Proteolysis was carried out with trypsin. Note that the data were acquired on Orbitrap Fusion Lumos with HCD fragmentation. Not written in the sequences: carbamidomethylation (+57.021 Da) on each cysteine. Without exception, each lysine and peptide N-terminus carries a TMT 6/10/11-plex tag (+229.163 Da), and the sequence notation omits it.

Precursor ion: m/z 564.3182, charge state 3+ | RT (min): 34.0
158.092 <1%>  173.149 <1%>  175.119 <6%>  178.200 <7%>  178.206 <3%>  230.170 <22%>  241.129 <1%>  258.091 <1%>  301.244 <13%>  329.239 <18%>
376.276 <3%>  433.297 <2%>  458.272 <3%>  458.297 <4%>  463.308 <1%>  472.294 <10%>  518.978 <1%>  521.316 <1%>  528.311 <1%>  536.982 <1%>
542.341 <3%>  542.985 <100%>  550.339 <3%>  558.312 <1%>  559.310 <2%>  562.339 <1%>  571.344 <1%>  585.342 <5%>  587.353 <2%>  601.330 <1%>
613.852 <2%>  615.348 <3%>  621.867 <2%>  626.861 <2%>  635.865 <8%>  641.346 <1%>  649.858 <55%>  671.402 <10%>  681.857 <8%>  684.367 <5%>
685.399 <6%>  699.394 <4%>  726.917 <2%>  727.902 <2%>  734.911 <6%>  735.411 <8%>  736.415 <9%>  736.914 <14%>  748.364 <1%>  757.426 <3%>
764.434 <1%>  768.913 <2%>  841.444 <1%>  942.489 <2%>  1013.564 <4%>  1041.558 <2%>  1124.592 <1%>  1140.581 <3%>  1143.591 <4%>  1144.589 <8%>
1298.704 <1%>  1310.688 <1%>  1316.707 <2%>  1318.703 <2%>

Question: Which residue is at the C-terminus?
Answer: Arginine, written R.

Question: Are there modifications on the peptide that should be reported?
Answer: Yes: oxidation on M9.

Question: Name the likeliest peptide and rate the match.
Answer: VPCKPETVM(+15.99)R
Confidence: near certain, 99%

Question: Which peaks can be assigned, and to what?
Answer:
- 158.092: y1-NH3
- 175.119: y1
- 230.170: whole tag
- 301.244: a1
- 329.239: b1
- 458.272: y4-CH4SO
- 472.294: b4++
- 542.985: prec-CH4SO+++
- 558.312: prec-H2O+++
- 585.342: b6++
- 626.861: b7-H2O++
- 635.865: b7++
- 649.858: y9-CH4SO++
- 681.857: y9++
- 684.367: y6-CH4SO
- 685.399: b8++
- 748.364: y6
- 1298.704: y9-CH4SO

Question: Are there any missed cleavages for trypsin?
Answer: Missed cleavages: none.

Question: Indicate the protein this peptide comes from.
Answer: Serine beta-lactamase-like protein LACTB, mitochondrial (Lactb, Q9EP89), residues 150 to 159.